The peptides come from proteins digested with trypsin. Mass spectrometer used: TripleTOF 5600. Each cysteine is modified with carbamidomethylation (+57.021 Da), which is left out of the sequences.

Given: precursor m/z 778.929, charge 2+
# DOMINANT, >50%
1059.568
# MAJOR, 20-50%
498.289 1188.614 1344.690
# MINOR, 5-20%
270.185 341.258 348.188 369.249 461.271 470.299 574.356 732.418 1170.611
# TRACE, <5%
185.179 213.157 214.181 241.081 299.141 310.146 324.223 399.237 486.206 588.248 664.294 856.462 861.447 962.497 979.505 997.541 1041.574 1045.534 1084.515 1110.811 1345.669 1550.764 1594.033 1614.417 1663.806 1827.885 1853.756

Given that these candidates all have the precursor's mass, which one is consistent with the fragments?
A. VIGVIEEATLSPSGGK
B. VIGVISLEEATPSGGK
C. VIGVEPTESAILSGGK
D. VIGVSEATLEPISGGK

The answer is C. Matches (b and y ions) = 6 for A, 6 for B, 12 for C and 7 for D.

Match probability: 99%
Identified fragments: 348.188 y4, 461.271 y5, 574.356 y6, 732.418 y8, 962.497 y10, 1059.568 y11, 1188.614 y12, 1344.690 y14, 213.157 b2, 270.185 b3, 369.249 b4, 498.289 b5, 1041.574 y11-H2O, 1170.611 y12-H2O, 470.299 a5